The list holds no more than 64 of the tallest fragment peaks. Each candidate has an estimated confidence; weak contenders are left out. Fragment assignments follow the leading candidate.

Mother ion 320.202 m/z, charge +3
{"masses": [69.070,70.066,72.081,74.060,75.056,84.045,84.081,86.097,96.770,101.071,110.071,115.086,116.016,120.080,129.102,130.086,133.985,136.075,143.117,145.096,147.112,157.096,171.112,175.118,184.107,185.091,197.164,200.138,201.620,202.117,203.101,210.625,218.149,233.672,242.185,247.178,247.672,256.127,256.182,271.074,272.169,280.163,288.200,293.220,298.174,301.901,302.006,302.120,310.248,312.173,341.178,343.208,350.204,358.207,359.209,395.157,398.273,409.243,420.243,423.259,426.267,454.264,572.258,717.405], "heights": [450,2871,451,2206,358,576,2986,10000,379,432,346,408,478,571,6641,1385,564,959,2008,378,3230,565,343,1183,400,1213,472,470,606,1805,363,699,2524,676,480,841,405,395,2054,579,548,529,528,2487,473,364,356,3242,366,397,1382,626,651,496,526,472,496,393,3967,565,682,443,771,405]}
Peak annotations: y1 (147.112) | y1 2+ (74.060) | y2 (218.149) | y4 (420.243) | y4 2+ (210.625) | y7 (717.405) | y7 2+ (359.209) | y8 2+ (423.259) | b2 (242.185) | b4 (426.267) | y1-H2O (129.102) | y1-NH3 (130.086) | y2-H2O (200.138) | y4-H2O 2+ (201.620) | y7-H2O 2+ (350.204) | b4-NH3 (409.243) | a4 (398.273) | internal PS-CO (157.096) | internal PS (185.091) | internal TT (203.101) | internal PSI-H2O (280.163) | internal PSI (298.174) | imm(P) (70.066) | imm(K-NH3) (84.081) | imm(L/I) (86.097)
Peptide call: LKPSITTAK
Confidence: near certain, 99%
Modified residues: none | Elemental formula: C43H79N11O13 | Theoretical neutral mass: 957.5859 Da | Explained intensity: 60% | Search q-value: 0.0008 | Neutral mass: 957.584 Da | Specificity: one end was not made by the enzyme | Residues whose order the peaks leave open: P3-S4

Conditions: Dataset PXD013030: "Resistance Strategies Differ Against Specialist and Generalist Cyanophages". Conditions of this sample: organism: Synechococcus; treatment: cyanophage infection. Protease for the digest: trypsin. Spectra from Q Exactive, fragmentation method HCD.